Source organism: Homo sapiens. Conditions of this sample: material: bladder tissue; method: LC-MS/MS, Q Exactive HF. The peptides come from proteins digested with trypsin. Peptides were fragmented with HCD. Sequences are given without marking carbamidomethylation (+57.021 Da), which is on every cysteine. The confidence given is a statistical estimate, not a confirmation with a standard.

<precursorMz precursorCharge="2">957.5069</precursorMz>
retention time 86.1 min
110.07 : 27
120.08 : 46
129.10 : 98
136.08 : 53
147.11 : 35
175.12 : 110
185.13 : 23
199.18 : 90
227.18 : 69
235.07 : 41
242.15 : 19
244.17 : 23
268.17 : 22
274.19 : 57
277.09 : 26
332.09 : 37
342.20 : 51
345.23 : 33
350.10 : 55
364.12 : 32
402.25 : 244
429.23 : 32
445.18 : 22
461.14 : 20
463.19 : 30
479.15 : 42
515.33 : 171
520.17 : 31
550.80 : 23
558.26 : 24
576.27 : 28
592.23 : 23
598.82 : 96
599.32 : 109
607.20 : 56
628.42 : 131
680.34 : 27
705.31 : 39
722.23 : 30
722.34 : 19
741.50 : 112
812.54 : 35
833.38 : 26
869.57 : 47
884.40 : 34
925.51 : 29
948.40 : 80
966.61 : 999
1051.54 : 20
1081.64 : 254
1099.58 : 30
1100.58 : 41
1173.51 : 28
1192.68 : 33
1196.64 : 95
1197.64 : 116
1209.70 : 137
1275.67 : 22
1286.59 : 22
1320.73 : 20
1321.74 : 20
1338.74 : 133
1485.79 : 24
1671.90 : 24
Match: LLDSM[Oxidation]EQDPGALLLGAVR - 99%
Measured neutral mass: 1912.999 Da
Identified fragments: 175.12: y1, 185.13: internal AL, 199.18: a2, 227.18: b2, 235.07: internal SM[Oxidation], 242.15: internal GAL, 274.19: y2, 277.09: internal M[Oxidation]E, 332.09: internal DSM[Oxidation]-H2O, 342.20: b3, 345.23: y3, 350.10: internal DSM[Oxidation], 364.12: internal SM[Oxidation]E, 402.25: y4, 429.23: b4, 463.19: internal LDSM[Oxidation], 479.15: internal DSM[Oxidation]E, 515.33: y5, 520.17: internal M[Oxidation]EQD, 558.26: b5-H2O, 576.27: b5, 628.42: y6, 705.31: b6, 741.50: y7, 812.54: y8, 833.38: b7, 884.40: b8-CH4SO, 925.51: precursor-CH4SO^2, 948.40: b8, 966.61: y10, 1081.64: y11, 1173.51: b11, 1192.68: y12-NH3, 1209.70: y12, 1286.59: b12, 1320.73: y13-H2O, 1321.74: y13-H2O M+1, 1338.74: y13, 1485.79: y14